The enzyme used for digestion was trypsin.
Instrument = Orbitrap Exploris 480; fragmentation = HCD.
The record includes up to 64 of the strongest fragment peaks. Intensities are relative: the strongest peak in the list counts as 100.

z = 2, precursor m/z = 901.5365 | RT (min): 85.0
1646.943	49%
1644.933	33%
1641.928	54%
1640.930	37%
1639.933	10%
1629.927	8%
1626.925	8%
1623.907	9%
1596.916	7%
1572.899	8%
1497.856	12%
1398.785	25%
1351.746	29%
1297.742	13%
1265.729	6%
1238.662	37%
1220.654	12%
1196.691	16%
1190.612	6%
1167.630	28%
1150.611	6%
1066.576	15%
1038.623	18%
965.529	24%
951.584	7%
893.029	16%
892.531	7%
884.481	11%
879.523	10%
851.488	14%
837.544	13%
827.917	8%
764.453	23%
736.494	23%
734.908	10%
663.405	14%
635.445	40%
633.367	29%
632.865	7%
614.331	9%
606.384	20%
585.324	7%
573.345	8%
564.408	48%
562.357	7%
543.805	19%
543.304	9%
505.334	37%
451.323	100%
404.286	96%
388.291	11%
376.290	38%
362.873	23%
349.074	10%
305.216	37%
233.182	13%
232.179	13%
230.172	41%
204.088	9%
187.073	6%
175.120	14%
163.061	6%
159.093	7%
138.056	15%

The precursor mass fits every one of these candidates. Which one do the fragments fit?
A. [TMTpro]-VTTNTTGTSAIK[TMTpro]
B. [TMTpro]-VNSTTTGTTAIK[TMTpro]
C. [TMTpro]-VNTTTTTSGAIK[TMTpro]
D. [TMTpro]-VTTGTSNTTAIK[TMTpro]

Answer: D ([TMTpro]-VTTGTSNTTAIK[TMTpro]). b and y ions matched: 12 for A, 12 for B, 8 for C and 21 for D.

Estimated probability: 0.99
Peak labels:
305.216  tag ion
376.290  a1
404.286  b1
451.323  y1
505.334  b2
564.408  y2
606.384  b3
635.445  y3
663.405  b4
736.494  y4
764.453  b5
837.544  y5
851.488  b6
892.531  p-H2O++
893.029  p-NH3++
951.584  y6
965.529  b7
1038.623  y7
1066.576  b8
1167.630  b9
1196.691  y9
1220.654  b10-H2O
1238.662  b10
1297.742  y10
1351.746  b11
1398.785  y11